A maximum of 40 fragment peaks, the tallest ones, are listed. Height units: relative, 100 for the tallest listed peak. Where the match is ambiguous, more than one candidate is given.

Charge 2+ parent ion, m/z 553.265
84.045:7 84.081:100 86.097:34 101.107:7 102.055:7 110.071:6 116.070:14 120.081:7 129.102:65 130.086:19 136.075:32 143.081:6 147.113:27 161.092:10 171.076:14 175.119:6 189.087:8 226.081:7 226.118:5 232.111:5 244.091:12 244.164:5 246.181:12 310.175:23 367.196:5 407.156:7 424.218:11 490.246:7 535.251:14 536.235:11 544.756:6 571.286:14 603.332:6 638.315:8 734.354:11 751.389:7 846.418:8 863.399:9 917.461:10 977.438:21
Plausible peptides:
1. KNEYFGGYK [0.90]
PTMs: none | Explained intensity: 67% | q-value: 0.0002 | Precursor neutral mass: 1104.515 Da
Ions assigned: 84.045 imm. E-H2O, 84.081 imm. K-NH3, 101.107 a1, 102.055 imm. E, 120.081 imm. F, 129.102 y1-H2O, 130.086 y1-NH3, 136.075 imm. Y, 147.113 y1, 226.118 b2-NH3, 310.175 y2, 367.196 y3, 407.156 int(NEY), 424.218 y4, 535.251 b4, 544.756 prec-NH3^2, 571.286 y5, 734.354 y6, 863.399 y7, 977.438 y8

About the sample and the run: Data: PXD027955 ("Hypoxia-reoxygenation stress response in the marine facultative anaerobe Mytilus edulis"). The sample originates from Mytilus edulis. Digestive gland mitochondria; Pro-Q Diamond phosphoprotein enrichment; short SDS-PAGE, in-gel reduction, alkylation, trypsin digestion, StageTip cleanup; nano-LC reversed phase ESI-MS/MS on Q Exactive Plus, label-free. Conditions of this sample: material: digestive gland mitochondria; extract: phosphoprotein enrichment; treatment: hypoxia-reoxygenation (10 min anoxia, 15 min reoxygenation). Proteins were cut into peptides with trypsin.